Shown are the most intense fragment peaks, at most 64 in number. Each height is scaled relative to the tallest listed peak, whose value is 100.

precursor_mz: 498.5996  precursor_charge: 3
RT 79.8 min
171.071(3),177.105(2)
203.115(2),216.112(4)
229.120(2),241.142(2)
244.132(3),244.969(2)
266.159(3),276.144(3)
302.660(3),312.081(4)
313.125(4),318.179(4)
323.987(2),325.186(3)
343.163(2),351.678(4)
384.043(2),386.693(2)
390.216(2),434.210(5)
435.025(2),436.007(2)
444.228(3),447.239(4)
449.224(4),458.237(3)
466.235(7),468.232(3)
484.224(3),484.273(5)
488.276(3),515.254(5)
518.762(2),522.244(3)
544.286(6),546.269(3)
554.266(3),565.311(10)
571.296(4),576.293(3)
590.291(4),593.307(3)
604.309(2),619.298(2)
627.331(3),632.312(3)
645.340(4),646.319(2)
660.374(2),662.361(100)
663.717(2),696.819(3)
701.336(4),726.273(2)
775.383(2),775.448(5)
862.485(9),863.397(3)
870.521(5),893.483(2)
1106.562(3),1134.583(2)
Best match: VAFAGWSLPVQYR
Probability: 0.99
PTMs: none
Theoretical neutral mass: 1492.7827 Da
Error: -3.8 ppm
Matched intensity: 50%
Backbone bonds with an ion: 6 of 12
Source protein: Aminomethyltransferase (Amt, Q5XI85)
Residues: 50-62
Protein's organism: Rattus norvegicus
Neutral mass: 1492.777 Da
Annotated peaks: 318.179 = b3, 325.186 = internal PVQ, 466.235 = y3, 544.286 = y9-18^2, 565.311 = y4, 632.312 = b6, 645.340 = y5-17, 662.361 = y5, 701.336 = b7-18, 775.448 = y6, 862.485 = y7

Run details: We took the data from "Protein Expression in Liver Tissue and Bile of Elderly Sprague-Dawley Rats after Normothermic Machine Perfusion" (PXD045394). The origin of the sample is Rattus norvegicus. Liver tissue homogenized and lyophilized; bile after 6 h perfusion; FASP digestion and desalting; nanoHPLC (UltiMate 3000) coupled to ESI-QTOF Impact II; ProteinScape label-free quantification, emPAI for bile. Sample conditions: strain: Sprague-Dawley; material: liver tissue. enzyme=trypsin. Data acquired on impact II.